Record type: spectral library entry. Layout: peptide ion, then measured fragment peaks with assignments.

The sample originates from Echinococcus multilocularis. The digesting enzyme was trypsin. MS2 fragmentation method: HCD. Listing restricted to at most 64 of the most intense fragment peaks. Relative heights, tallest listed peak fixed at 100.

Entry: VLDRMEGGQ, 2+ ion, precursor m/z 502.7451
906.43 7
905.41 15 = y8
858.42 12 = b8
830.42 7 = a8
801.39 8 = b7
792.33 28 = y7
789.40 6
775.32 14
747.30 4
744.37 12 = b6
716.37 8 = a6
678.28 14
677.31 10 = y6
676.30 7
645.30 6
587.34 5
563.25 13
528.18 11
484.29 8 = b4
460.24 10
388.17 8
386.14 4
316.09 20
302.66 17
288.20 11
269.11 5
262.15 5
261.12 6 = y3
248.16 36
244.09 5 = y3-NH3
230.15 6
229.12 13 = int. LD
215.85 40
213.16 11 = b2
213.09 20
204.10 12 = y2
201.12 26 = int. LD-CO
199.18 6
187.07 12 = y2-NH3
185.16 53 = a2
185.09 6
183.11 17
175.12 8
170.05 9
147.11 16
147.08 40 = y1
136.08 5
130.09 10
130.05 32 = y1-NH3
129.10 42
120.08 10
115.09 7
115.05 4 = int. GG
112.09 5 = immonium R-NH3
110.07 6
102.06 10 = immonium E
101.07 8 = immonium Q
87.06 5 = int. GG-CO
86.10 4
86.10 100 = immonium L/I
84.08 30
84.05 20 = immonium E-H2O
72.08 73 = immonium V
70.07 38
Confidence: 0.99

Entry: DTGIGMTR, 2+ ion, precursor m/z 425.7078
649.33 6
634.33 38 = y6
631.29 4
577.31 10 = y5
464.23 68 = y4
460.25 4
447.20 5 = y4-NH3
407.21 5 = y3
345.23 4
343.21 4
302.67 8
280.13 4
276.16 4 = y2
274.10 8 = b3
259.14 11 = y2-NH3
256.09 34 = b3-H2O
231.10 6
217.14 11
217.08 14 = b2
215.14 5
203.10 8
201.12 5
199.07 24 = b2-H2O
197.13 6
191.12 6
189.09 37 = a2
175.12 30 = y1
173.13 23
172.12 7
171.08 7
167.08 4
159.08 4 = int. TG
158.09 7 = y1-NH3
157.13 17
147.11 7
147.04 5
144.08 4
144.07 37
143.12 15
143.08 5
136.08 12
130.09 6
129.10 16
129.07 10
127.09 4
126.06 7
120.08 48
115.09 5
112.09 4 = immonium R-NH3
110.07 22
104.05 17 = immonium M
102.06 9
101.07 12
89.07 4
88.04 7 = a1
87.06 5
86.10 100 = immonium L/I
84.08 18
84.05 19
74.06 13 = immonium T
72.08 24
70.07 30
69.07 4
60.05 4
Confidence: 0.99

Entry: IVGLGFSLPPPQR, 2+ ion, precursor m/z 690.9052
1168.65 26 = y11
1120.61 14
1007.56 9
998.54 39 = y9
989.57 11
988.57 6
941.52 14 = y8
910.52 6
879.52 40
876.49 13
875.49 8
794.45 27 = y7
707.42 13 = y6
649.36 9
648.36 9
635.40 8
594.34 100 = y5
577.31 14 = y5-NH3
549.29 12
509.31 6
504.29 12
498.35 7
497.28 14 = y4
440.27 8
420.25 12
400.23 7 = y3
391.15 10
327.20 9 = int. VGLG
318.20 7
302.67 6
272.17 11
270.18 35 = b3
261.16 6
260.11 55
243.08 16
234.14 17
233.16 8
232.11 8
228.13 17 = int. GLG
227.18 7
226.12 15
217.14 9
213.16 19 = b2
201.12 9
200.14 25
199.18 11
198.12 6
185.16 36 = a2
183.15 8
183.11 8
175.12 19 = y1
173.13 10
155.08 8
149.07 32
147.11 12
143.12 7
136.08 18
130.09 7
129.10 22
120.08 26 = immonium F
115.09 9
110.07 21
104.05 60
101.07 5 = immonium Q
Confidence: 0.99

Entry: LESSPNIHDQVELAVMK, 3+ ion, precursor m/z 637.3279
1169.60 27 = y10
1117.56 10
1107.51 9
1097.58 12
1032.54 17 = y9
1031.50 11
1028.53 11
950.51 23
947.47 10
902.46 9
897.47 13
894.46 13
866.47 14
834.42 11 = y15^2
831.43 10
820.43 10
804.42 9
803.44 23
793.42 14
782.41 11
747.39 36 = y13^2
734.41 9
717.36 13
702.38 19
699.85 9
648.32 11
646.32 10
635.36 13
587.37 13
585.31 17 = y10^2
517.28 12
448.26 9 = y4
377.22 12 = y3
357.25 14
278.15 32 = y2
249.12 11
245.10 9
244.17 10
243.13 46 = b2
235.12 12
221.13 39
219.15 13
216.32 10
216.29 12
215.14 100 = a2
212.10 35
201.12 11
201.09 9
200.14 10
197.13 23
187.14 11
187.11 11
185.09 14
183.15 12
181.10 9
175.12 41
173.13 11
171.11 10
169.13 10
159.11 46
157.10 12
147.11 40 = y1
143.12 11
136.08 74
Confidence: 0.99